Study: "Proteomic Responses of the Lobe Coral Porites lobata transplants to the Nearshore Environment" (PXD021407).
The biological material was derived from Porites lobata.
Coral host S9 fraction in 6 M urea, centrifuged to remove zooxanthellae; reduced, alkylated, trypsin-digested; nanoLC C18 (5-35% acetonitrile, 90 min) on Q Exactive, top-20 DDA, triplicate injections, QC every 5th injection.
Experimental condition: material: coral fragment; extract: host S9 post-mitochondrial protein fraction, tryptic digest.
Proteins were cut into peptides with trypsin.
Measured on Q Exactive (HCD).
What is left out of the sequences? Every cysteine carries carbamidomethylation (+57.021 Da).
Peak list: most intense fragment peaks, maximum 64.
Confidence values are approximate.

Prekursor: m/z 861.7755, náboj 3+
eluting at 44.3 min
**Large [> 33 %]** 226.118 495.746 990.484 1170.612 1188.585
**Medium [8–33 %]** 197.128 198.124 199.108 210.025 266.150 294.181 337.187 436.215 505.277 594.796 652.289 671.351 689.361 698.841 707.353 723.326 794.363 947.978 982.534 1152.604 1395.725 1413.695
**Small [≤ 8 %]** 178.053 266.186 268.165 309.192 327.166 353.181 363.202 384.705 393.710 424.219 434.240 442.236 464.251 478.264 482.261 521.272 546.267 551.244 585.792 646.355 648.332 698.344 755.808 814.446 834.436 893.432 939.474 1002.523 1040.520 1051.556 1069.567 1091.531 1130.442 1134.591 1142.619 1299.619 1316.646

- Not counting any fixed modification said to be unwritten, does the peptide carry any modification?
  No, none.

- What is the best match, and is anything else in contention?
  - PAPAPAPSPPVSTPQPTPVAATDSSSR, probability 99%

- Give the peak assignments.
  m/z 1188.585: y12
m/z 990.484: y10
m/z 226.118: internal PQ
m/z 495.746: y10++
m/z 1170.612: b13
m/z 337.187: b4
m/z 794.363: y8
m/z 689.361: b8
m/z 505.277: b6
m/z 1413.695: y14
m/z 1395.725: b15
m/z 436.215: y4
m/z 707.353: y14++
m/z 723.326: y7
m/z 982.534: b11
m/z 1152.604: b13-H2O
m/z 947.978: y19++
m/z 594.796: y12++
m/z 199.108: internal TP
m/z 652.289: y6
m/z 197.128: internal PV
m/z 671.351: b8-H2O
m/z 266.150: b3
m/z 698.841: y14-NH3++
m/z 294.181: internal PPV
m/z 198.124: internal PQ-CO
m/z 424.219: internal TPQP
m/z 893.432: y9
m/z 309.192: a4
m/z 585.792: y12-H2O++
m/z 1091.531: y11
m/z 1051.556: b12-H2O
m/z 1069.567: b12
m/z 268.165: internal PVA
m/z 521.272: internal PQPTP
m/z 478.264: internal PSPPV
m/z 353.181: internal PAPS
m/z 482.261: internal PPVST
m/z 698.344: y14-H2O++
m/z 1299.619: y13-NH3
m/z 327.166: internal TPQ
m/z 546.267: y11++
m/z 434.240: b5
m/z 1142.619: a13
m/z 551.244: y5
m/z 1316.646: y13

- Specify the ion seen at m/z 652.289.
  Assignment for m/z 652.289: y6, i.e. the last 6 residues (TDSSSR), charge 1+.

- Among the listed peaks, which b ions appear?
  b3, b4, b5, b6, b8, b11, b12, b13 and b15.

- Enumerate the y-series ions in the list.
  y4, y5, y6, y7, y8, y9, y10, y11, y12, y13, y14 and y19.